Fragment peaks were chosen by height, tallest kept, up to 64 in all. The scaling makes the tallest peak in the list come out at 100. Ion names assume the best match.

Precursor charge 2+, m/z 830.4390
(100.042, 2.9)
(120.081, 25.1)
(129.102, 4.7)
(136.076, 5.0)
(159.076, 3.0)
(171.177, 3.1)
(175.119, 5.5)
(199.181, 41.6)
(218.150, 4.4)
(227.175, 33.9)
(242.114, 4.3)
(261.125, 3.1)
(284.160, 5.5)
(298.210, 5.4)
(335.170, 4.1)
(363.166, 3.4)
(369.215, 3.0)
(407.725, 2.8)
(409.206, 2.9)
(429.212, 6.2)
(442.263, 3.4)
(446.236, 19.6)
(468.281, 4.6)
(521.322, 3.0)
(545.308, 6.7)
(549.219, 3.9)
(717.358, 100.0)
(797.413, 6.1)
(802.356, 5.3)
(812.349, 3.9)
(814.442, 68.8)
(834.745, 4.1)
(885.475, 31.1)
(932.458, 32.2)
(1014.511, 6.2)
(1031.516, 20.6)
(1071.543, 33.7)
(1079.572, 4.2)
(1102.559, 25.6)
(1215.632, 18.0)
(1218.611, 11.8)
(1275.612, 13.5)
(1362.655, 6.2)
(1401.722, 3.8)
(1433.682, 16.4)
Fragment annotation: [(717.358, "y15^2"), (814.442, "y8"), (199.181, "a2"), (227.175, "b2"), (1071.543, "y11"), (885.475, "y9"), (120.081, "Imm-F"), (446.236, "y4"), (1433.682, "y15"), (1275.612, "y13"), (1218.611, "y12"), (545.308, "y5"), (1014.511, "y10"), (1362.655, "y14"), (429.212, "y4-NH3"), (797.413, "y8-NH3"), (298.210, "b3"), (129.102, "y1-H2O"), (218.150, "y2"), (442.263, "b5"), (363.166, "ASGF internal"), (159.076, "AS internal"), (369.215, "PTAV internal"), (407.725, "y8^2")]
Ranking:
1) LIASGFGEAPTAVNNAK (0.99)
Modified residues: none
Calculated mass: 1658.8628 Da
Error: +0.4 ppm
Intensity explained: 73%
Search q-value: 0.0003
Stretches of unproven order: P10-A12, A16-K17

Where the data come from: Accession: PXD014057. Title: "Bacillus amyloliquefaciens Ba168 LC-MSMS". Organism of origin: Bacillus amyloliquefaciens. Sample details: strain: Ba168 (CGMCC 6462); material: culture supernatant proteins; medium: inorganic nitrogen medium (glucose, ammonium sulfate); time: 72 h; extract: ammonium sulfate precipitate, tryptic digest. The proteins underwent trypsin digestion. Spectrometer: Q Exactive.